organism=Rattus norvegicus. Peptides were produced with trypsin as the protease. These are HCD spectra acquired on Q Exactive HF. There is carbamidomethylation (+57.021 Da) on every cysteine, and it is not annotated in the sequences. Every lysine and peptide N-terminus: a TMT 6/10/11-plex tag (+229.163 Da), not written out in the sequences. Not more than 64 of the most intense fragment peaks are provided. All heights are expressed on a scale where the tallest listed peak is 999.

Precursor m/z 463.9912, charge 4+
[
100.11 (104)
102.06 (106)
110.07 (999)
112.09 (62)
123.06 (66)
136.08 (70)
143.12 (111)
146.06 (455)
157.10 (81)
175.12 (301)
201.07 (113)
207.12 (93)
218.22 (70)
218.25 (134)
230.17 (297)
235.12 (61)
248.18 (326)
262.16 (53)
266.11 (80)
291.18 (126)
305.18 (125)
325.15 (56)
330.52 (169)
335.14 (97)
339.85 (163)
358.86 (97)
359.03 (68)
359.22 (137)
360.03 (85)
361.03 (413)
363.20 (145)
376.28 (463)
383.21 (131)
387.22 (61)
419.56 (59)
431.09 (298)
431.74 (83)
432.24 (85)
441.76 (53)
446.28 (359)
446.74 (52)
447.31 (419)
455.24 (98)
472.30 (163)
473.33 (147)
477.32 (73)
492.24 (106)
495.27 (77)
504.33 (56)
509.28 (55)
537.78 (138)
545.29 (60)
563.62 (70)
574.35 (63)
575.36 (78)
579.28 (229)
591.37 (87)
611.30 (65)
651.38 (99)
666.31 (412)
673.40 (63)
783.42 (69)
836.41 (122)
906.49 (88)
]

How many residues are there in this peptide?
15 amino acid residues.

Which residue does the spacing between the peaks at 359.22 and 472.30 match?
Observed 113.08, residue mass 113.08, matched to leucine or isoleucine (L/I).

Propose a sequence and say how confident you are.
ELHSSPHGLSSESTR
ID confidence: 99%

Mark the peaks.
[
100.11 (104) ?
102.06 (106) immonium E
110.07 (999) immonium H
112.09 (62) immonium R-NH3
123.06 (66) ?
136.08 (70) ?
143.12 (111) ?
146.06 (455) ?
157.10 (81) ?
175.12 (301) y1+
201.07 (113) ?
207.12 (93) ?
218.22 (70) ?
218.25 (134) ?
230.17 (297) intact tag
235.12 (61) ?
248.18 (326) ?
262.16 (53) ?
266.11 (80) ?
291.18 (126) ?
305.18 (125) b3++
325.15 (56) ?
330.52 (169) ?
335.14 (97) ?
339.85 (163) b7+++
358.86 (97) b8+++
359.03 (68) ?
359.22 (137) b1+
360.03 (85) ?
361.03 (413) ?
363.20 (145) y3+
376.28 (463) ?
383.21 (131) b5-H2O++
387.22 (61) ?
419.56 (59) ?
431.09 (298) ?
431.74 (83) b6-H2O++
432.24 (85) b6-H2O++ M+1
441.76 (53) ?
446.28 (359) ?
446.74 (52) ?
447.31 (419) ?
455.24 (98) ?
472.30 (163) b2+
473.33 (147) ?
477.32 (73) ?
492.24 (106) y4+
495.27 (77) ?
504.33 (56) ?
509.28 (55) ?
537.78 (138) b8++
545.29 (60) ?
563.62 (70) ?
574.35 (63) ?
575.36 (78) ?
579.28 (229) y5+
591.37 (87) ?
611.30 (65) ?
651.38 (99) ?
666.31 (412) y6+
673.40 (63) ?
783.42 (69) b5+
836.41 (122) y8+
906.49 (88) ?
]

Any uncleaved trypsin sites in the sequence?
None were missed.

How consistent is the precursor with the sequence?
The calculated value is m/z 463.9892, and the resulting error is +4.3 ppm.

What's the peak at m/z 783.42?
m/z 783.42 = b5+; the first 5 residues (ELHSS), charge 1+.